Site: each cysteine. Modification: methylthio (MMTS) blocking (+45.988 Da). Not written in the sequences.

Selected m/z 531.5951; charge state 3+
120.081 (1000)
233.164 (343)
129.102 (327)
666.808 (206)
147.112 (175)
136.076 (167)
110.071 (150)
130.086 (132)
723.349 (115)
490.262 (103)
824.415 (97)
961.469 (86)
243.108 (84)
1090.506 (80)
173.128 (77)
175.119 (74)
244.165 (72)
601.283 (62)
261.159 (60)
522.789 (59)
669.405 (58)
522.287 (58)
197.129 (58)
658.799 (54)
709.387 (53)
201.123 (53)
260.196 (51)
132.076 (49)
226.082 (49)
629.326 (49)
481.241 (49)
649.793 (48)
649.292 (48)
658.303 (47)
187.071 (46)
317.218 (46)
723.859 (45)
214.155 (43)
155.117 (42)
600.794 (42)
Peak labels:
y1	147.112
y2	260.196
y3	317.218
y6	709.387
y7	824.415
y8	961.469
y8++	481.241
y9	1090.506
y11++	666.808
y12++	723.349
b2	261.159
y1-H2O	129.102
y1-NH3	130.086
y10-H2O++	600.794
y10-NH3++	601.283
y11-NH3++	658.303
a2	233.164
NQ internal	243.108
H immonium	110.071
F immonium	120.081
Y immonium	136.076
y11-NH3++ 13C	658.799
Ranked matches:
1) FLNQEHDTQYGIK (prob. 99%)
Calculated mass: 1591.7631 Da | Precursor mass error: +0.3 ppm | Backbone bonds with an ion: 9 of 12 | Source protein: LOW QUALITY PROTEIN: obscurin-like (LOC103507575, A0A3Q0IPJ2)

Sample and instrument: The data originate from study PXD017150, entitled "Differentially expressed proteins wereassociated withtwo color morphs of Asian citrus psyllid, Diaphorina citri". The sample material stems from Diaphorina citri. Cleaved with trypsin. The data come from Q Exactive.